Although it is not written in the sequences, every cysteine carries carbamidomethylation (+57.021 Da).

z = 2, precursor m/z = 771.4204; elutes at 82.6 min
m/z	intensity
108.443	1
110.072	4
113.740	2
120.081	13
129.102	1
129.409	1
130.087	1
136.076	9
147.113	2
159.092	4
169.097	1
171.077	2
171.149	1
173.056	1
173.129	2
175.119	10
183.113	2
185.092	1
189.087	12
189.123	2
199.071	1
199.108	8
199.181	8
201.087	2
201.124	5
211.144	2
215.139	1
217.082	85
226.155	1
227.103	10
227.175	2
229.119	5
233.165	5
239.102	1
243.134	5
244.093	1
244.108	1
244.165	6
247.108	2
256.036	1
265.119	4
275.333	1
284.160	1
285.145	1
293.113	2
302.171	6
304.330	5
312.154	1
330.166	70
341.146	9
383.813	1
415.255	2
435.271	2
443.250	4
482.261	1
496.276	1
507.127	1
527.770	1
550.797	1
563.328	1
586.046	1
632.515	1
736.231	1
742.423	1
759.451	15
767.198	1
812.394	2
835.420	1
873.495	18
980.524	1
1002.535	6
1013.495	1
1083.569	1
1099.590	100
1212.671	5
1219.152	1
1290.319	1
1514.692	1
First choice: SEIIPENPVQFIR
Estimated probability: 99%
Modified residues: none
Chemical formula: C70H112N18O21
Calculated mass: 1540.8249 Da
Backbone bonds with an ion: 9 of 12
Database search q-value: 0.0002
Observed mass: 1540.826 Da
Order taken from the database: S1-E2, P8-V9, F11-I12
Identified fragments:
imm. F: 120.08
y1: 175.12
a2: 189.09
b2-H2O: 199.07
int. PE-CO: 199.11
int. II-CO: 199.18
int. IP: 211.14
int. EI-CO: 215.14
b2: 217.08
int. PE: 227.10
int. II: 227.18
int. EI: 243.13
int. EN: 244.09
a3: 302.17
b3-H2O: 312.15
b3: 330.17
int. PEN: 341.15
a4: 415.26
y3: 435.27
b4: 443.25
y4: 563.33
y6-NH3: 742.42
y6: 759.45
y7: 873.50
y8: 1002.54
y9: 1099.59
y10: 1212.67

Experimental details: The sample was digested using trypsin. Data were collected on Q Exactive.